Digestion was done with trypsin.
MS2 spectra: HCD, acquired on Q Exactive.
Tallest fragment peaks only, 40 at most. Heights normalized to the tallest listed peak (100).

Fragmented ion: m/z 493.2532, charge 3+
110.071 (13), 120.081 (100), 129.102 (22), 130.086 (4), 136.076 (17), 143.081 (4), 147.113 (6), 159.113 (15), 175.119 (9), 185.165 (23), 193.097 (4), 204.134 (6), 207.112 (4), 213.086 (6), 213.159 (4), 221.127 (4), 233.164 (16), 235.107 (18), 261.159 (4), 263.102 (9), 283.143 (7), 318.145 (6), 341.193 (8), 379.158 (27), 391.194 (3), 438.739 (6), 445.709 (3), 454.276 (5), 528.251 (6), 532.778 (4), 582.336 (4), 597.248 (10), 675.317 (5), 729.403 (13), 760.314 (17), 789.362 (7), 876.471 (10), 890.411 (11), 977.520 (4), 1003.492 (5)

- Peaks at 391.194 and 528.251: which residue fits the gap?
  The spacing of 137.057 matches histidine (H), whose residue mass is 137.059.

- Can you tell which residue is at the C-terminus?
  R = arginine.

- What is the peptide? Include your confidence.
  LVDFLTNFHTDR
Match probability: 99%
Competing matches: nothing close

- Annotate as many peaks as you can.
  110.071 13 Imm-H
120.081 100 Imm-F
129.102 22 ?
130.086 4 ?
136.076 17 ?
143.081 4 ?
147.113 6 ?
159.113 15 ?
175.119 9 y1
185.165 23 a2
193.097 4 ?
204.134 6 ?
207.112 4 ?
213.086 6 ?
213.159 4 b2
221.127 4 ?
233.164 16 internal FL-CO
235.107 18 internal DF-CO
261.159 4 internal FL
263.102 9 internal DF
283.143 7 ?
318.145 6 ?
341.193 8 ?
379.158 27 ?
391.194 3 y3
438.739 6 ?
445.709 3 y7++
454.276 5 ?
528.251 6 y4
532.778 4 ?
582.336 4 ?
597.248 10 ?
675.317 5 y5
729.403 13 ?
760.314 17 ?
789.362 7 y6
876.471 10 ?
890.411 11 y7
977.520 4 ?
1003.492 5 y8

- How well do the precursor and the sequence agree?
  The m/z calculates to 493.2527, so the error is +1.1 ppm.